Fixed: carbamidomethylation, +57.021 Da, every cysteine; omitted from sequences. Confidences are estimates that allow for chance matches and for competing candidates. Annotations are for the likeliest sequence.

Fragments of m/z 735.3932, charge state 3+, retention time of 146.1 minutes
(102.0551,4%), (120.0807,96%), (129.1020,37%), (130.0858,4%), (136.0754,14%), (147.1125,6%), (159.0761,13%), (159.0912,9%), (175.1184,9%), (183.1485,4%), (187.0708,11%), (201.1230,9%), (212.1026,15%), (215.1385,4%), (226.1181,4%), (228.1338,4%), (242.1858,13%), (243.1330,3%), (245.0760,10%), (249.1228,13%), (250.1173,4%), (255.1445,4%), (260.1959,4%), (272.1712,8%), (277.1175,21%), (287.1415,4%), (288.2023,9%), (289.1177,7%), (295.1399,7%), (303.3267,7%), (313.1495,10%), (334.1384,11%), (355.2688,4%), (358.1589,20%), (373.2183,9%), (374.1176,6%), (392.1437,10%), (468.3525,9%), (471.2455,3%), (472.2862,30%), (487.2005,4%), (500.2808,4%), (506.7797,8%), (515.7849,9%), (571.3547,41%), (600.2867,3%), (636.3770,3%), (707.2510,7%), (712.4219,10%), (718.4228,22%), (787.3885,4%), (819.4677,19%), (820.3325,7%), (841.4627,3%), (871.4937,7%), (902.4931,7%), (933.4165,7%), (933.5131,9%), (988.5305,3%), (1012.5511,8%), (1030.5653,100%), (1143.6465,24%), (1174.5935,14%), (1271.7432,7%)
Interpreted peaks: 175.12 is y1, 272.17 is y2, 373.22 is y3, 472.29 is y4, 571.35 is y5, 718.42 is y6, 819.47 is y7, 933.51 is y8, 1030.57 is y9, 515.78 is y9++, 1143.65 is y10, 1271.74 is y11, 636.38 is y11++, 871.49 is y15++, 187.07 is b2, 334.14 is b3, 707.25 is b6, 820.33 is b7, 933.42 is b8, 1174.59 is b10, 255.14 is y2-NH3, 228.13 is y4-NH3++, 1012.55 is y9-H2O, 506.78 is y9-H2O++, 159.08 is a2, 201.12 is internal-VT, 212.10 is internal-PN, 215.14 is internal-EL-CO, 242.19 is internal-LK, 243.13 is internal-EL, 245.08 is internal-ED, 249.12 is internal-TF, 277.12 is internal-FE, 295.14 is internal-PNT-H2O, 313.15 is internal-PNT, 355.27 is internal-LLK, 358.16 is internal-DEL, 374.12 is internal-EDE, 392.14 is internal-FED, 468.35 is internal-LLKI, 471.25 is internal-DELL, 487.20 is internal-EDEL, 102.06 is immonium E, 120.08 is immonium F
Proposed sequence: DAFEDELLKIPNTFVVTPR
Match confidence: secure
Modifications: none; Formula: C101H158N24O31; Calculated mass: 2203.1525 Da; Precursor mass error: +2.4 ppm; Intensity explained: 82%; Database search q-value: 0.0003; Residues whose order the peaks leave open: D1-A2, D5-E6

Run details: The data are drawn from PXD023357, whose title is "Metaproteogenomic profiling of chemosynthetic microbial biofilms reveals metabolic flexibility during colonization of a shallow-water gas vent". The sample: organism: microbial mat metagenome (Epsilon- and Gammaproteobacteria); material: filamentous microbial biofilm; setting: shallow-water marine gas vent, about 3 m depth; extract: total protein, Laemmli buffer and urea, in-gel trypsin digest; method: label-free nanoLC-MS/MS, C18, Q Exactive HF, data-dependent acquisition. Protein digestion was performed with trypsin.